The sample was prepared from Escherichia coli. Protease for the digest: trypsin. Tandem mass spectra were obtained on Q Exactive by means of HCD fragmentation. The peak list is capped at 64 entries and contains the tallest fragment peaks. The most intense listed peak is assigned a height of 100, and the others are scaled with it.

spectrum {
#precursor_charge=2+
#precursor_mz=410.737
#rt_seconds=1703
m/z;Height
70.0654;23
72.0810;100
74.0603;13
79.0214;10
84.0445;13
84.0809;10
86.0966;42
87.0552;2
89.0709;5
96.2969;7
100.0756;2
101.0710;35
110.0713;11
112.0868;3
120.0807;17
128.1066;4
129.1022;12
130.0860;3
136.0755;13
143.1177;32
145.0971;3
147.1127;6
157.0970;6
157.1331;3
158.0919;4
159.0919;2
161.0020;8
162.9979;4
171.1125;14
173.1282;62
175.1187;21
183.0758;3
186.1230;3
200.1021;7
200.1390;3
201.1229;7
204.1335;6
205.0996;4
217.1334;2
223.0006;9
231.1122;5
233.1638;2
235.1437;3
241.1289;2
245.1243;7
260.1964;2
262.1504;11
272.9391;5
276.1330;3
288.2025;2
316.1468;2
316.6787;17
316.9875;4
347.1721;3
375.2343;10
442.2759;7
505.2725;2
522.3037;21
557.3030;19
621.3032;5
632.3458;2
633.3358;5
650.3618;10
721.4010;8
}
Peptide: VAQFLSR (high, 99%)
Mods: none; Source protein: Uncharacterized protein YfeD (yfeD, P27238); Location: 108-114; Order not fixed by the main ion series: none
Ion assignments: 72.0810: imm. V; 173.1282: internal LS-CO; 86.0966: imm. L/I; 101.0710: imm. Q; 143.1177: a2; 175.1187: y1; 522.3037: y4; 120.0807: imm. F; 316.6787: y5-H2O++; 171.1125: b2; 84.0445: imm. Q-NH3; 262.1504: y2; 650.3618: y5; 375.2343: y3; 721.4010: y6; 201.1229: internal LS; 200.1021: internal AQ; 245.1243: y2-NH3; 633.3358: y5-NH3; 158.0919: y1-NH3; 112.0868: imm. R-NH3; 347.1721: internal AQF; 276.1330: internal QF; 505.2725: y4-NH3; 632.3458: y5-H2O